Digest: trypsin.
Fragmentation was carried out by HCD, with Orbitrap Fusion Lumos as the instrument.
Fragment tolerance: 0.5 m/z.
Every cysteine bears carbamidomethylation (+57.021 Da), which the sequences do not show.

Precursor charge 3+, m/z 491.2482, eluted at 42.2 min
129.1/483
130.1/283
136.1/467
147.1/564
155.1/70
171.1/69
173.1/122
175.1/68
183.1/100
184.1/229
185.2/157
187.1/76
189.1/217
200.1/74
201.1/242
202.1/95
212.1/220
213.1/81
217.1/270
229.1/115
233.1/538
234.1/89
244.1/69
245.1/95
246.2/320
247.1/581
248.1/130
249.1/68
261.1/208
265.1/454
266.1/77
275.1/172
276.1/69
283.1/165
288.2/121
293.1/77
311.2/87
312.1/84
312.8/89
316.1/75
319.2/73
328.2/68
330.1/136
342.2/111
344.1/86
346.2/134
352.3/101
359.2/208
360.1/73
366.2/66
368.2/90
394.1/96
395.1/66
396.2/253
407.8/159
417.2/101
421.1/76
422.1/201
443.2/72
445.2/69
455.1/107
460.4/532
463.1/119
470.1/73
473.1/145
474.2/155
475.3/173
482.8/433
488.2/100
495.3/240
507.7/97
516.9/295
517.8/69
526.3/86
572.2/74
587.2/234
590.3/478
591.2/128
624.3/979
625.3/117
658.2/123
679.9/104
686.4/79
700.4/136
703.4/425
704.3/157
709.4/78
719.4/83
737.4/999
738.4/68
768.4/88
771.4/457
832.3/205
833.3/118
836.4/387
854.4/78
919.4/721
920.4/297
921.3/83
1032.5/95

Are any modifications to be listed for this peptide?
Nope.

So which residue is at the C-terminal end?
K, lysine.

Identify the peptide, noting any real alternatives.
* EYFLSEIDEAKK: 99%

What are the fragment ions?
  147.1 y1
  346.2 y3
  475.3 y4
  703.4 y6
  352.3 y6++
  832.3 y7
  919.4 y8
  460.4 y8++
  1032.5 y9
  516.9 y9++
  293.1 b2
  129.1 y1-H2O
  328.2 y3-H2O
  572.2 y5-H2O
  686.4 y6-NH3
  422.1 b3-H2O
  265.1 a2
  275.1 y2 or b2-H2O
  590.3 y5 or y10++
  136.1 imm(Y)
  704.3 y6 isotope
  833.3 y7 isotope
  920.4 y8 isotope

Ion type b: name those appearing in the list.
b2.

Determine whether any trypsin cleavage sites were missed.
Missed sites: 1, after K11.

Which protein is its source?
Kelch-like protein 41 (KLHL41, O60662), residues 60 to 71.

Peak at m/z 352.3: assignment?
Peak at m/z 352.3, assigned y6++: the last 6 residues (IDEAKK), charge 2+.